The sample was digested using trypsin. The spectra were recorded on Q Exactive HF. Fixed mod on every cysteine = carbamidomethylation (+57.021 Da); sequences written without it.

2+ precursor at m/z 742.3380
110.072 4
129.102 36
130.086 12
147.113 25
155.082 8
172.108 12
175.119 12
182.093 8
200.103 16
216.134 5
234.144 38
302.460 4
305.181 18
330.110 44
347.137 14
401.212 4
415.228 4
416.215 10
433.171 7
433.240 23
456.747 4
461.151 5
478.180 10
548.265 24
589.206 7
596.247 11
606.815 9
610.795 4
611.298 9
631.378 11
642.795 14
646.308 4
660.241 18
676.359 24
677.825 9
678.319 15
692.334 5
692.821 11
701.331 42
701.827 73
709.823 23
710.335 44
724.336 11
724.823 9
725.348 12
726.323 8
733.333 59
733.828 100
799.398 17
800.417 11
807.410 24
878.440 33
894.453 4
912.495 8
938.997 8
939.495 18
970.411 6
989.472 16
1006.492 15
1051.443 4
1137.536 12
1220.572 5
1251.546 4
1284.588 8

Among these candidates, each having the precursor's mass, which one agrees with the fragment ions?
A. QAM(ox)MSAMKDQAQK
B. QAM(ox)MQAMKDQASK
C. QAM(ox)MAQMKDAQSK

QAM(ox)MQAMKDQASK (B). How many b and y ions does each candidate match? 9 for A, 17 for B and 15 for C.

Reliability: 99%
Annotated peaks: 129.102 = y1-H2O, 130.086 = y1-NH3, 147.113 = y1, 172.108 = a2, 182.093 = b2-H2O, 200.103 = b2, 216.134 = y2-H2O, 234.144 = y2, 305.181 = y3, 330.110 = b3-NH3, 347.137 = b3, 415.228 = y4-H2O, 416.215 = y4-NH3, 433.240 = y4, 461.151 = b4-NH3, 478.180 = b4, 548.265 = y5, 589.206 = b5-NH3, 610.795 = y11-CH4SO(2+), 642.795 = y11(2+), 646.308 = y12-CH4SO(2+), 660.241 = b6-NH3, 676.359 = y6, 678.319 = y12(2+), 710.335 = prec-CH4SO(2+), 733.333 = prec-H2O(2+), 733.828 = prec-NH3(2+), 807.410 = y7, 878.440 = y8, 989.472 = y9-NH3, 1006.492 = y9, 1051.443 = b9, 1137.536 = y10, 1220.572 = y11-CH4SO, 1284.588 = y11